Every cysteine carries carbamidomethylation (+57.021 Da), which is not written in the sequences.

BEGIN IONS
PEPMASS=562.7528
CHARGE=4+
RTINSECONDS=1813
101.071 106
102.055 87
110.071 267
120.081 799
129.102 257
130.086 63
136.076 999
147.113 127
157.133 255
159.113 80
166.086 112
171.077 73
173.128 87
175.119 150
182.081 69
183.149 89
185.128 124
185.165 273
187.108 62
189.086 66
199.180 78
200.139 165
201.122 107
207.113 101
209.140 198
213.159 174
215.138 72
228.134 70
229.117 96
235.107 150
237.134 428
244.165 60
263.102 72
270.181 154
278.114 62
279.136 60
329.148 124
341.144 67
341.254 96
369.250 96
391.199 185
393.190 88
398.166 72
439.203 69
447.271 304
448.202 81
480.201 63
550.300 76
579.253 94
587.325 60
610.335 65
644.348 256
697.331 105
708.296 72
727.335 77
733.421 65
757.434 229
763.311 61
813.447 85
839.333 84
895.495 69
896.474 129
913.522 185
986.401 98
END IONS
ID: HVPIYNSNEAHFMEGESMR
Probability: 0.99
Next best: none
PTMs: none | Molecular formula: C96H142N28O31S2 | Calculated mass: 2246.9837 Da | Precursor mass error: -0.7 ppm | Matched intensity: 43% | Cleavages seen: 9 of 18 | Precursor neutral mass: 2246.982 Da | Peptide ends: one end was not made by the enzyme | Order not fixed by the main ion series: H1-V2, P3-I4, N6-H11, G15-E16, S17-M18
Interpreted peaks: 136.076 (immonium Y), 120.081 (immonium F), 237.134 (b2), 447.271 (b4), 110.071 (immonium H), 209.140 (a2), 391.199 (int. IYN), 175.119 (y1), 986.401 (y8), 579.253 (y5), 393.190 (y3), 102.055 (immonium E), 839.333 (y7), 708.296 (y6), 610.335 (b5), 278.114 (int. YN)

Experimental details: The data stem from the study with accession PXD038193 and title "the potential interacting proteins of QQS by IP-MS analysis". Sample organism: Arabidopsis thaliana. Conditions of this sample: material: anthers; time: flower stage 12-15; genotype: wild type; extract: anti-FLAG immunoprecipitation. Digestion enzyme: trypsin. Acquired on LTQ with HCD.